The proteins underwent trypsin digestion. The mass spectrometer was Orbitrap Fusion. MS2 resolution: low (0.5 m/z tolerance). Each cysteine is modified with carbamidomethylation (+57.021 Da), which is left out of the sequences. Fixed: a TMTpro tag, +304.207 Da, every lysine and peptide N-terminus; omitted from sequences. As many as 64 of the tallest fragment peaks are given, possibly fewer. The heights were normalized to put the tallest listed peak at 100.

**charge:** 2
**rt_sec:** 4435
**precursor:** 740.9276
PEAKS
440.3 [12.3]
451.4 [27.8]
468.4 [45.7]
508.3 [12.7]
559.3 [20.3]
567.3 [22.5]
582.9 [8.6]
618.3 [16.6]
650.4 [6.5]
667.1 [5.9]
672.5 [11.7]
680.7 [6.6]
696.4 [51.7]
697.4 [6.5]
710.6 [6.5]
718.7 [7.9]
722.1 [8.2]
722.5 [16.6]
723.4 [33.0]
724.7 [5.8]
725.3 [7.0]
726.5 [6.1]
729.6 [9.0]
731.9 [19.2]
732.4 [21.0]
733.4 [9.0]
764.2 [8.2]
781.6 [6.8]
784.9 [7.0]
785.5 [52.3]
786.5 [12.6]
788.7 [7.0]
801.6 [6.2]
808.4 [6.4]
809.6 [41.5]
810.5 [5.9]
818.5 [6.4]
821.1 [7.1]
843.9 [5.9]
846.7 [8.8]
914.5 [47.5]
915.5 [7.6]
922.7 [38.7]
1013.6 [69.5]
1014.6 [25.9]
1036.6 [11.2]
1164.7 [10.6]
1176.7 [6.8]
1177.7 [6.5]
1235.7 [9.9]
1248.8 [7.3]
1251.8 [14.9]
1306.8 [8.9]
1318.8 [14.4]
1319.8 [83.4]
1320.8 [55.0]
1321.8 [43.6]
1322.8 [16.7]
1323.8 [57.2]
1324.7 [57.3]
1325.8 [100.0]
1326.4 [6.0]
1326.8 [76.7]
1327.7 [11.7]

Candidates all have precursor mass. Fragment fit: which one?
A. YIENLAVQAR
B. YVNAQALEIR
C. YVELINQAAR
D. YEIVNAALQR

It's C: YVELINQAAR. Matching b and y ions: 5 for A, 6 for B, 14 for C and 6 for D.

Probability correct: 99%
Peak annotations: 440.3 [a1], 468.4 [b1], 559.3 [y5], 567.3 [b2], 672.5 [y6], 696.4 [b3], 697.4 [b3 iso1], 731.9 [parent-H2O++], 781.6 [a4], 785.5 [y7], 786.5 [y7 iso1], 809.6 [b4], 810.5 [b4 iso1], 914.5 [y8], 915.5 [y8 iso1], 922.7 [b5], 1013.6 [y9], 1014.6 [y9 iso1], 1036.6 [b6], 1164.7 [b7], 1235.7 [b8], 1306.8 [b9]